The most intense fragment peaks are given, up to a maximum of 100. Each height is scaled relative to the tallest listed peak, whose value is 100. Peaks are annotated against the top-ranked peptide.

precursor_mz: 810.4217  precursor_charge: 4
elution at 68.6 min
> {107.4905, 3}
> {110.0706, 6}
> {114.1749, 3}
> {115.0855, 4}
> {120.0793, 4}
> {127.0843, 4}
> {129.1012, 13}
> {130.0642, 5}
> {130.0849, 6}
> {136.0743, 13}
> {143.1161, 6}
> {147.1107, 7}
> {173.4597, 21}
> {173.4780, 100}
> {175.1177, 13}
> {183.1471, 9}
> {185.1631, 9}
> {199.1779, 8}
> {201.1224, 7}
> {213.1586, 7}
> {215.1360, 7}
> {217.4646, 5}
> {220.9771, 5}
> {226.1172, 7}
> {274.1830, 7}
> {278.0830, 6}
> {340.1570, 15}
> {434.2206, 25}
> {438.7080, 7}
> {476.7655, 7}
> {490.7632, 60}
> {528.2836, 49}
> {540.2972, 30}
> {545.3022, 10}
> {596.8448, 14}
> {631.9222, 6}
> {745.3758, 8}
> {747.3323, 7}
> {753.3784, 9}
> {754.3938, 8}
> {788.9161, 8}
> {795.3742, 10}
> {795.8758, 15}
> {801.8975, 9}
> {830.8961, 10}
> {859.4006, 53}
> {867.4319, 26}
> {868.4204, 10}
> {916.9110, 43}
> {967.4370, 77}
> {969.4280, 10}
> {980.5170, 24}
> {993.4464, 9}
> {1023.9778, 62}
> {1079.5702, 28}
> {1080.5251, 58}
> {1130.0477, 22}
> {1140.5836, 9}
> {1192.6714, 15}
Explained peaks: 175.1177 y1, 545.3022 y4, 795.3742 y14++, 830.8961 y15++, 859.4006 y16++, 916.9110 y17++, 967.4370 y18++, 1023.9778 y19++, 1080.5251 y20++, 1130.0477 y21++, 528.2836 b5, 867.4319 b8, 434.2206 b8++, 980.5170 b9, 490.7632 b9++, 540.2972 b10++, 1192.6714 b11, 596.8448 b11++, 185.1631 LV-CO internal, 213.1586 LV internal, 215.1360 IT internal, 226.1172 PQ internal, 340.1570 PQN internal, 795.8758 y14++ isotope
Peptide candidates:
1. RQSGVPQNLVLITDGASSDRVNEAADELQR 90%
Chemical formula: C133H224N44O50
Calculated monoisotopic mass: 3237.6338 Da
Precursor error: +7.4 ppm
Cleavages seen: 12 of 29
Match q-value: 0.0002
From protein: Collagen alpha-6(VI) chain (H4Q32_017381, A0ABQ8LZM1)
Residues: 1209-1238
Taxon: Labeo rohita

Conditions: The sample is from Labeo rohita. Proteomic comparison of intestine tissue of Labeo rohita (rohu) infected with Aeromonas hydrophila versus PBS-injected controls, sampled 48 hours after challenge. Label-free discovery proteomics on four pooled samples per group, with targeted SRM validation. Sample conditions: material: intestine tissue; treatment: vehicle (PBS injection); time: 48 hours post infection. The digestion used trypsin. The spectra come from Orbitrap Fusion, and fragmentation was by HCD.